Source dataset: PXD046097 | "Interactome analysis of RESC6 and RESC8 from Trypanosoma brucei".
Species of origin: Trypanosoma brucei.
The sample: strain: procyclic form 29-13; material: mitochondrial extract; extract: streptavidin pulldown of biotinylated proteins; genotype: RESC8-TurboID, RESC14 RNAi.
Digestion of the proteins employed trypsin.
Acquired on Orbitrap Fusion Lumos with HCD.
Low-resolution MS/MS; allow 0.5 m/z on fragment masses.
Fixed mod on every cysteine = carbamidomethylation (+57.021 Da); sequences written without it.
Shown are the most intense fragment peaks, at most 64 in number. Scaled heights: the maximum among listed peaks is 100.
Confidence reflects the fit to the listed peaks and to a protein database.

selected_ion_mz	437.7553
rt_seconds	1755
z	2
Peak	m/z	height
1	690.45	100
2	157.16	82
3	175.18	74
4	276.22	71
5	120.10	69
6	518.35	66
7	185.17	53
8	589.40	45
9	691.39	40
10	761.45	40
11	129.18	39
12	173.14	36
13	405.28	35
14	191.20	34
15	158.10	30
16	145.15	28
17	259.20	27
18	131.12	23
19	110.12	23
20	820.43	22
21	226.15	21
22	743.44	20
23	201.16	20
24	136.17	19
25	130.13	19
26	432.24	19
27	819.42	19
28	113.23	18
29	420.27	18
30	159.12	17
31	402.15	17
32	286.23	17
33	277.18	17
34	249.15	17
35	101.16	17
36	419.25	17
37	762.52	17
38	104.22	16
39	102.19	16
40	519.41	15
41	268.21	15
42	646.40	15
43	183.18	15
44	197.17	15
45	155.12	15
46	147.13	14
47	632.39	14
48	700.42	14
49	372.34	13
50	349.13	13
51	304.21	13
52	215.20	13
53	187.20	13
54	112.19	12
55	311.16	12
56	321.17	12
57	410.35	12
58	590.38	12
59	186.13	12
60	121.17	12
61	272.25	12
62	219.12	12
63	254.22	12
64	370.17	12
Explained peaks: {"175.18": "y1 +R", "276.22": "y2 +T", "405.28": "y3 +E", "518.35": "y4 +L", "589.40": "y5 +A", "690.45": "y6 +T", "761.45": "y7 +A", "185.17": "b2 +LA", "286.23": "b3 +T", "700.42": "b7", "259.20": "y2-NH3", "743.44": "y7-H2O", "268.21": "b3-H2O", "157.16": "a2", "519.41": "y4 isotope", "590.38": "y5 isotope", "691.39": "y6 isotope", "762.52": "y7 isotope"}
Candidate: LATALETR
Probability correct: 99%
Error: +4.6 ppm; Share of listed intensity explained: 46%; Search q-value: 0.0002; Protein match: Dynein heavy chain, putative (Tb03.27F10.490, Q57WX6); Position in protein: 3748-3755; Protein's organism: Trypanosoma brucei; Order not shown by the fragments: none